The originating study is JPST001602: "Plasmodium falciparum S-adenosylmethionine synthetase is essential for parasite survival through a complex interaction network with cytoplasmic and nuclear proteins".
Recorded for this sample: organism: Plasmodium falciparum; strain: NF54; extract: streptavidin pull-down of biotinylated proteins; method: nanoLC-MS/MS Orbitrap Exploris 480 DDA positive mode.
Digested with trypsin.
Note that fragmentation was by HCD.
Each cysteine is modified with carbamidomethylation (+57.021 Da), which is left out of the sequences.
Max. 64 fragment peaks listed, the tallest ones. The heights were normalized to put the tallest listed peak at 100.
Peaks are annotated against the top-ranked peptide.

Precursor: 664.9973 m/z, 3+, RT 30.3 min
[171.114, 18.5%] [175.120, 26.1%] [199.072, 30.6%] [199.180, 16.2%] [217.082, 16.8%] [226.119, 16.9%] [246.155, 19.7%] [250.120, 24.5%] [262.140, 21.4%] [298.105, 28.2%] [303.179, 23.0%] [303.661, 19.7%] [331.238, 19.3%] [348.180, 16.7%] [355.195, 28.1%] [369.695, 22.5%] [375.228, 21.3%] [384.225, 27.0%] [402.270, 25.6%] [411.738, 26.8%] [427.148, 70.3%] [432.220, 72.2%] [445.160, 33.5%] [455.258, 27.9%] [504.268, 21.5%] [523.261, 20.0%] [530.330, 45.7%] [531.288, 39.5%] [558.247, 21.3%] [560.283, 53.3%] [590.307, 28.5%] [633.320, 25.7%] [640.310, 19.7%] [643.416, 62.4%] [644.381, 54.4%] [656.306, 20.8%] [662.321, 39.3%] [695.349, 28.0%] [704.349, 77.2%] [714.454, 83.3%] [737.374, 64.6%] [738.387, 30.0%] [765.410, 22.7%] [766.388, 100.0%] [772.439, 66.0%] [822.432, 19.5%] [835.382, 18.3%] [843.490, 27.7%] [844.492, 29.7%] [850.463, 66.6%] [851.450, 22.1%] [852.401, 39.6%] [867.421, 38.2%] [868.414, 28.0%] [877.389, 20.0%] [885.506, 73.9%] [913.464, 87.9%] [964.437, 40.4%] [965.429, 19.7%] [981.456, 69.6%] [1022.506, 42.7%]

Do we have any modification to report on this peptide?
No, none to report.

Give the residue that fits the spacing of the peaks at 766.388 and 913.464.
Gap: 147.076 | Match: phenylalanine (F) | Residue mass: 147.068

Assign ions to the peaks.
262.140 (y2 +DK), 375.228 (y3 +L), 504.268 (y4 +E), 633.320 (y5 +E), 704.349 (y6 +A), 867.421 (y7 +Y), 981.456 (y8 +N), 523.261 (b5), 695.349 (b7 +TA), 348.180 (b7 2+), 766.388 (b8 +A), 913.464 (b9 +F), 964.437 (y8-NH3)

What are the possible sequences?
VQSHATAAFVNYAEELDK (almost certain, 99%)
Probable second peptide in the scan: AVGPHQFLGDQEAIQAAIK (3+), giving 171.114 (b2), 331.238 (y3), 402.270 (y4), 530.330 (y5), 590.307 (b6), 643.416 (y6), 714.454 (y7), 737.374 (b7), 850.463 (b8), 1022.506 (b10)